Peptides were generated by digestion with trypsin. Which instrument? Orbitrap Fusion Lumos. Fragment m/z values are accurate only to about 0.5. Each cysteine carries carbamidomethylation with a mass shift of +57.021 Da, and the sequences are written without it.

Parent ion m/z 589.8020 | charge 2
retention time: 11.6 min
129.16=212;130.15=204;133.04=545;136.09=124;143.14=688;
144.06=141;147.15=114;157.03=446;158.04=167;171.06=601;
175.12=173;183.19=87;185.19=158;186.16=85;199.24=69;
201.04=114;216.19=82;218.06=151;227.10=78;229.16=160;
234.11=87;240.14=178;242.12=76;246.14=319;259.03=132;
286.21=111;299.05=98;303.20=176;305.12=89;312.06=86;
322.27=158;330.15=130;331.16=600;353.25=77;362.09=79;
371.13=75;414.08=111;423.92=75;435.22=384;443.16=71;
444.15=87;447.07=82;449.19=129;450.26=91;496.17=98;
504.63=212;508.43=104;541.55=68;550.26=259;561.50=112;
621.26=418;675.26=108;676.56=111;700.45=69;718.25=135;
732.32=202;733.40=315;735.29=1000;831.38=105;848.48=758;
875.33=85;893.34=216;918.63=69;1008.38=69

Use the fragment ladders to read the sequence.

The precursor sits at m/z 589.8020 with charge 2+, so the neutral mass is 1177.589 Da.

The y series is read from the C-terminus and starts from water plus a proton (19.018):
y1 175.12: +156.10 = R
y2 322.27: +147.15 = F
y3 435.22: +112.95 = L/I
y4 550.26: +115.04 = D
y5 621.26: +71.00 = A
y6 735.29: +114.03 = N
y7 848.48: +113.19 = L/I
y8 1008.38: +159.90 = C(+57.02)
MH+ exceeds the last y ion by 170.22, corresponding to a gap that fits A + V, or G + L/I (order open)

b ions: N-terminus first, starting mass one proton (1.007):
b2 171.06: +170.05 = a gap that fits A + V, or G + L/I (order open)
b3 331.16: +160.10 = C(+57.02)
b4 444.15: +112.99 = L/I

Reading, N- to C-terminus: {170.05}CLNADLFR (unresolved stretches are given as masses). L is written for L/I.

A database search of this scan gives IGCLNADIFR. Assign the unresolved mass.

170.05 Da is IG, whose residues add up to 170.106.
Its calculated mass is 1177.591 Da, and the precursor gives 1177.589.

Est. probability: 99%
What each peak is: 143.14 a2, 157.03 y1-H2O, 171.06 b2, 175.12 y1, 303.20 a3, 305.12 y2-NH3, 322.27 y2, 331.16 b3, 435.22 y3, 444.15 b4, 550.26 y4, 621.26 y5, 735.29 y6, 831.38 y7-NH3, 848.48 y7, 1008.38 y8